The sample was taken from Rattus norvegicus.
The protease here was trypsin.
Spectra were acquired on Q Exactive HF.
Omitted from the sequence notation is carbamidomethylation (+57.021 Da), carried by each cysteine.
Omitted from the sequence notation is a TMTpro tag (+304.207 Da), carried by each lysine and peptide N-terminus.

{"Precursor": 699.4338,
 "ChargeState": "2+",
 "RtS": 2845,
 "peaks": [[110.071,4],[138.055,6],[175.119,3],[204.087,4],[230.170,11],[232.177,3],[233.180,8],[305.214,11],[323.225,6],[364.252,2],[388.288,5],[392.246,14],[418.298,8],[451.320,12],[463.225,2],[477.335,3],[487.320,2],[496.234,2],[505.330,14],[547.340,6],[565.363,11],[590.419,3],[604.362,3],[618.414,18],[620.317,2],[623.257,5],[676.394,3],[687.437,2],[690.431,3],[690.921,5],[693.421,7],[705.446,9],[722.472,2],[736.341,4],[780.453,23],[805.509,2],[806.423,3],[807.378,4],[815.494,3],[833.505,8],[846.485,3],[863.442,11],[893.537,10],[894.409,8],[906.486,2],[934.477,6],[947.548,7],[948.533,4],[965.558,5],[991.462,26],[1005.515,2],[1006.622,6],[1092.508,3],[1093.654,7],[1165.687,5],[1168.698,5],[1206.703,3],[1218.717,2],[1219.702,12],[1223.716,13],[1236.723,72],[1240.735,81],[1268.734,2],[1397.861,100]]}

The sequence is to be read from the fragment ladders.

For precursor m/z 699.4338 and charge 2+: neutral mass 1396.853 Da.

Stepping through the y ions from the C-terminus, beginning from water plus a proton (19.018):
y1 451.320: +432.302 = K(+304.21)
y2 565.363: +114.043 = N
y3 693.421: +128.058 = Q
y4 780.453: +87.032 = S
y5 893.537: +113.084 = L/I
y6 1006.622: +113.085 = L/I
Subtracting the last y ion from MH+: 391.24 = S with the terminal +304.21

b series (read from the N-terminus; start 1.007, a proton):
b1 392.246: +391.239 = S with the terminal +304.21
b2 505.330: +113.084 = L/I
b3 618.414: +113.084 = L/I
b4 705.446: +87.032 = S
b5 833.505: +128.059 = Q
b6 947.548: +114.043 = N
From the final b ion to the whole peptide (MH+ minus water): 432.30 = K(+304.21)

The spectrum is assigned to SLLSQNK, calculated mass 1396.854 Da. Telling L from I takes more than these masses.

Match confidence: confident, 99%
Ions assigned: p+ = 1397.861 | y4+ = 780.453 | b3+ = 618.414 | b1+ = 392.246 | b2+ = 505.330 | y1+ = 451.320 | y2+ = 565.363 | cleaved tag = 305.214 | y5+ = 893.537 | b4+ = 705.446 | b5+ = 833.505 | y3+ = 693.421 | b6+ = 947.548 | y6+ = 1006.622 | p-NH3++ = 690.921 | b5-H2O+ = 815.494 | p-H2O++ = 690.431 | a3+ = 590.419 | a2+ = 477.335 | y3-NH3+ = 676.394 | a1+ = 364.252 | a5+ = 805.509 | b2-H2O+ = 487.320 | b4-H2O+ = 687.437